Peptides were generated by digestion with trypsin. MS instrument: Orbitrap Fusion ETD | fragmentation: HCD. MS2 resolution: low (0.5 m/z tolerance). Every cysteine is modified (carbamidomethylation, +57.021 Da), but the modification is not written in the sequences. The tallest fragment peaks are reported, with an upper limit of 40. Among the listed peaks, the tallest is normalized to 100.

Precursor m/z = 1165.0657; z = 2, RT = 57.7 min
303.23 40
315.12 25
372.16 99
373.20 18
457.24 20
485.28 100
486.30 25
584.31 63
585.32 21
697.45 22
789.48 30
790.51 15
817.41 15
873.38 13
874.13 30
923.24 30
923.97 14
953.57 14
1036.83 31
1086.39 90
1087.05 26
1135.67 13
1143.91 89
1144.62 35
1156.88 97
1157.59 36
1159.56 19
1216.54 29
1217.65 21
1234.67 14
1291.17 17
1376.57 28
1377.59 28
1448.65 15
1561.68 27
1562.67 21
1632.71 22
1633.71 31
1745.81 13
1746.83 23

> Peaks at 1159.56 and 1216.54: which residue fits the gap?
Taking the difference yields 56.98, in agreement with glycine (G), residue mass 57.02.

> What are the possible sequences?
- (carb)-DVGGIVLANACGPCIGQWDRK	90%

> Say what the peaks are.
303.23 y2, 315.12 b3, 372.16 b4, 373.20 b4 M+1, 457.24 a5, 485.28 b5, 486.30 b5 M+1, 584.31 b6, 585.32 b6 M+1, 697.45 b7, 789.48 y6, 790.51 y6 M+1, 873.38 y15^2+, 923.24 y16^2+, 953.57 b10, 1036.83 y19^2+, 1086.39 y20^2+, 1156.88 precursor-NH3^2+, 1159.56 y9, 1216.54 y10, 1217.65 y10 M+1, 1376.57 y11, 1377.59 y11 M+1, 1561.68 y13, 1562.67 y13 M+1, 1632.71 y14, 1745.81 y15

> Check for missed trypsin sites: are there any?
1 skipped, after R20.

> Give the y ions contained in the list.
y2, y6, y9, y10, y11, y13, y14, y15, y16, y19 and y20.

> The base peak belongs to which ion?
Assignment for m/z 485.28: b5, i.e. the first 5 residues (DVGGI), charge 1+.

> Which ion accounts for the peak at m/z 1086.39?
The peak at m/z 1086.39 is y20^2+: the last 20 residues (VGGIVLANACGPCIGQWDRK), charge 2+.